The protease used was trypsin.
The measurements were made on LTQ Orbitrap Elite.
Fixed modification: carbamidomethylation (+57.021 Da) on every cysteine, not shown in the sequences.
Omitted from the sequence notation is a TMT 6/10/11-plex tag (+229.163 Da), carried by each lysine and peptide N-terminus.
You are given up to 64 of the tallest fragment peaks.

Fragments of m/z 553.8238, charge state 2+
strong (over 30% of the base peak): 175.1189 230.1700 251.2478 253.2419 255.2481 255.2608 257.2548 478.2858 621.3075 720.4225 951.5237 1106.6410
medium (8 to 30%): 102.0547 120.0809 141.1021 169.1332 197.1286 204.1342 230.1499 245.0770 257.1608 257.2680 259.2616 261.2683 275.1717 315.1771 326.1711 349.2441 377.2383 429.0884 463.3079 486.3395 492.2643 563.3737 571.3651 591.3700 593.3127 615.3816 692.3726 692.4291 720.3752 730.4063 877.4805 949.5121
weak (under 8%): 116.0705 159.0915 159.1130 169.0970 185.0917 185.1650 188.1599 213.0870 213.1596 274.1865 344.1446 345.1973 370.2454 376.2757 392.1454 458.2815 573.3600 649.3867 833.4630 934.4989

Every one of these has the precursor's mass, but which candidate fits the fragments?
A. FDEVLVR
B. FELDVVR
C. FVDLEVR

FDEVLVR, option A.

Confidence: 99%
Annotation:
175.1189,y1
274.1865,y2
486.3395,y4
615.3816,y5
730.4063,y6
377.2383,b1
492.2643,b2
621.3075,b3
720.3752,b4
833.4630,b5
257.1608,y2-NH3
370.2454,y3-NH3
349.2441,a1
593.3127,a3
1106.6410,p
344.1446,int DEV
102.0547,immonium E
120.0809,immonium F
230.1700,tag ion